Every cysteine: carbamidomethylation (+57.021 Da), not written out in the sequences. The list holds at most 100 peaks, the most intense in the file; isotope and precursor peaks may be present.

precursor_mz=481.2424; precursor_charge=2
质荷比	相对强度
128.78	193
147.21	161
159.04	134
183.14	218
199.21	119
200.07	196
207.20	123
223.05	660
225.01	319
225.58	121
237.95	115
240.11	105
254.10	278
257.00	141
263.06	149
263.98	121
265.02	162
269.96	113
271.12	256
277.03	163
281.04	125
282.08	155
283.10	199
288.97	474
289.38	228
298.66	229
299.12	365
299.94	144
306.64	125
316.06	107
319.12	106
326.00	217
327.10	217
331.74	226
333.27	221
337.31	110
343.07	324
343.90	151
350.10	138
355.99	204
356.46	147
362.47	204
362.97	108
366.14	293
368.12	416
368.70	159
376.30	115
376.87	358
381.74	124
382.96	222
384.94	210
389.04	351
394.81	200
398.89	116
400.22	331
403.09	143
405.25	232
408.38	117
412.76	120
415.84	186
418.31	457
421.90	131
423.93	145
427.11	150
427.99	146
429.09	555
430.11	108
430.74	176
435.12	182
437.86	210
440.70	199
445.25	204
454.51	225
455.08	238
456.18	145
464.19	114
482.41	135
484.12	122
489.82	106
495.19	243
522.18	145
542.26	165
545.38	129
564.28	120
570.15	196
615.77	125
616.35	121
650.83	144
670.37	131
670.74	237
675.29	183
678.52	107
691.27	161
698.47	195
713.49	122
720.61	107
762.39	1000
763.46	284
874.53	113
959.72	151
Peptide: AQACLEAAK (prob. 99%)
Formula: C39H68N12O14S; Neutral mass: 960.470 Da; Residues the ladder does not order: A1-Q2, C4-L5
Ions assigned: 762.39: y7, 288.97: y3, 418.31: y4, 763.46: y7 isotope, 254.10: b3-NH3, 271.12: b3, 183.14: b2-NH3, 200.07: b2, 691.27: y6, 147.21: y1

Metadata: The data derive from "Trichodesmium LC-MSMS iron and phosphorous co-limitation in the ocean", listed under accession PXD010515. Material from Trichodesmium erythraeum IMS101 was analysed. Sample conditions: strain: IMS101. Digestion: trypsin. Acquisition instrument: Orbitrap Fusion. Fragment masses are of low resolution, good to about 0.5 m/z.